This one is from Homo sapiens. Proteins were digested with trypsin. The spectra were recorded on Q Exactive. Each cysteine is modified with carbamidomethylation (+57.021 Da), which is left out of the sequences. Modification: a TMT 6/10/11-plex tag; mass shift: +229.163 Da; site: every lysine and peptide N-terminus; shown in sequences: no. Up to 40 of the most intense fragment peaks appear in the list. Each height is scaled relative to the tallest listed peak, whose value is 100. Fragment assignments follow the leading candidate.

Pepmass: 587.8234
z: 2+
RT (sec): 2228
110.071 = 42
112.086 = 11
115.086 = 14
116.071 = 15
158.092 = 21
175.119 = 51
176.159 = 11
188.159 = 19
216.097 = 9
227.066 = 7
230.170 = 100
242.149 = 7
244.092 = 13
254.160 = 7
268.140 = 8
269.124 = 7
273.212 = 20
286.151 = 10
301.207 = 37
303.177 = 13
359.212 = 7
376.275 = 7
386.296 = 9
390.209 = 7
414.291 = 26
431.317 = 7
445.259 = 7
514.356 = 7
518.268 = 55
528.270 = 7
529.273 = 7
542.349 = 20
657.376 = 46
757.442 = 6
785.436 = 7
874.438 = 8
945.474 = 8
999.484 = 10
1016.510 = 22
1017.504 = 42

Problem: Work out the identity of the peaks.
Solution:
m/z 175.119: y1 +R
m/z 303.177: y2 +Q
m/z 390.209: y3 +S
m/z 518.268: y4 +Q
m/z 874.438: y7 +LQD
m/z 301.207: b1 +A
m/z 414.291: b2 +L
m/z 542.349: b3 +Q
m/z 657.376: b4 +D
m/z 785.436: b5 +Q
m/z 158.092: y1-NH3
m/z 286.151: y2-NH3
m/z 273.212: a1
m/z 386.296: a2
m/z 514.356: a3
m/z 757.442: a5
m/z 216.097: internal-QS
m/z 242.149: internal-LQ
m/z 244.092: internal-QD
m/z 112.086: immonium R-NH3
m/z 230.170: whole tag

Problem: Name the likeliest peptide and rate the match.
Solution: ALQDQSQR (almost certain)

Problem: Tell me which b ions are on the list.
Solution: b1, b2, b3, b4 and b5.

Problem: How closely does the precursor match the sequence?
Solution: m/z calculated: 587.8225. Resulting error: +1.5 ppm.

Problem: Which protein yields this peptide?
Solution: Protein SCAI (SCAI, Q8N9R8), residues 464 to 471.